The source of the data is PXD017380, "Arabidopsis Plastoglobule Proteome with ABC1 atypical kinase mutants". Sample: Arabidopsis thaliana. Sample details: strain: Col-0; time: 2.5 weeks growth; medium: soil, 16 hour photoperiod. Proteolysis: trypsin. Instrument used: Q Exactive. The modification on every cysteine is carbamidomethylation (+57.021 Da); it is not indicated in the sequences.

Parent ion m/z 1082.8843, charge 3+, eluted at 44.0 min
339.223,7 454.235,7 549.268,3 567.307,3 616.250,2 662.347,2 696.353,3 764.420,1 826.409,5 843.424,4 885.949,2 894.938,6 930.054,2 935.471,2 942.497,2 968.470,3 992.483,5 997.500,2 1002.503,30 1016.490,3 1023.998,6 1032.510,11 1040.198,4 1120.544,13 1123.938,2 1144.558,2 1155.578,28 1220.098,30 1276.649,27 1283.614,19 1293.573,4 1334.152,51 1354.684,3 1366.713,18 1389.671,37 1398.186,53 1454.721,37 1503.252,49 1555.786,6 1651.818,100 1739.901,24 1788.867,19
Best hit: AGLPLQDLEFVQFHPTGIYGAGCLITEGSR
Estimated probability: 99%
Close rivals: none in contention
Modifications: only the fixed ones; Calculated mass: 3245.6179 Da; Share of listed intensity explained: 86%; Bond coverage: 18 of 29; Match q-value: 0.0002; From protein: Succinate dehydrogenase [ubiquinone] flavoprotein subunit 1, mitochondrial (SDH1-1, O82663); Protein's organism: Arabidopsis thaliana; Measured neutral mass: 3245.631 Da; Order taken from the database: A1-G2, F10-V11, P15-I18, G20-A21, C23-L24, T26-R30
Peak labels:
454.235,internal PLQD
549.268,y5+
662.347,y6+
826.409,y16++
885.949,y17-H2O++
894.938,y17++
935.471,y8+
968.470,y18++
992.483,y9+
1002.503,y27+++
1023.998,y19-NH3++
1032.510,y19++
1040.198,y28+++
1120.544,y11+
1155.578,y21++
1220.098,y22++
1276.649,y23++
1283.614,y12+
1334.152,y24++
1389.671,y25-NH3++
1398.186,y25++
1454.721,y26++
1503.252,y27++
1651.818,y16+
1788.867,y17+